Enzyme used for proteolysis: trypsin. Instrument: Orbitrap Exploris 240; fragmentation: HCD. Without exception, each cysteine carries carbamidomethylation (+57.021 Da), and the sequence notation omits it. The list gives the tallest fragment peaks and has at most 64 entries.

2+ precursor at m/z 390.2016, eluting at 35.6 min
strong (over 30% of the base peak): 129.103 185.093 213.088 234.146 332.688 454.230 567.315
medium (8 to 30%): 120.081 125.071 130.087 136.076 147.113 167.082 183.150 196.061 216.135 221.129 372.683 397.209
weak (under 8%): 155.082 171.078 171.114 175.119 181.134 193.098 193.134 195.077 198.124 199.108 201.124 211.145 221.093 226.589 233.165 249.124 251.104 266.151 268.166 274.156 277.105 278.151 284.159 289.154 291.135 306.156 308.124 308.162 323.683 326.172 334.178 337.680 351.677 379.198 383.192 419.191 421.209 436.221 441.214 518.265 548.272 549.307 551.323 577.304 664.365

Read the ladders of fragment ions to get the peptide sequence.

A precursor at m/z 390.2016 with charge 2+ means a neutral mass of 778.389 Da.

Here is the y series, read from the C-terminus and starting from water plus a proton (19.018):
y1 147.113: +128.095 = K
y2 234.146: +87.033 = S
y3 397.209: +163.063 = Y
y4 454.230: +57.021 = G
y5 567.315: +113.085 = L/I
y6 664.365: +97.050 = P
How far from the last y ion to MH+? 115.03 = D

Start at 1.007 (a proton) and follow the b series from the N-terminus:
b2 213.088: +212.081 = tentatively D + P, order unknown
b3 326.172: +113.084 = L/I
b4 383.192: +57.020 = G
What is left from the last b ion to MH+ less water: 378.19 = residues left unassigned

Record: peptide DPLGYSK, matched; mass 778.386 Da, calculated. The mass differences alone cannot distinguish L from I.

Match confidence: almost certain, 99%
Identified fragments: y4 = 454.23, a2 = 185.09, y5 = 567.32, y2 = 234.15, y6(2+) = 332.69, b2 = 213.09, y1-H2O = 129.10, y1 = 147.11, int PL-CO = 183.15, Imm-Y = 136.08, y1-NH3 = 130.09, y2-H2O = 216.14, y3 = 397.21, b3 = 326.17, int GY-CO = 193.10, y6 = 664.37, int PL = 211.15, y4-H2O = 436.22, b2-H2O = 195.08, int GY = 221.09, int GYS = 308.12, y5-H2O = 549.31, b3-H2O = 308.16, int LGYS = 421.21, b4 = 383.19, int PLG = 268.17, int LGY = 334.18, int LG = 171.11, int PLGYS = 518.27, y5(2+) = 284.16, int YS = 251.10, y6-H2O(2+) = 323.68, y3-H2O = 379.20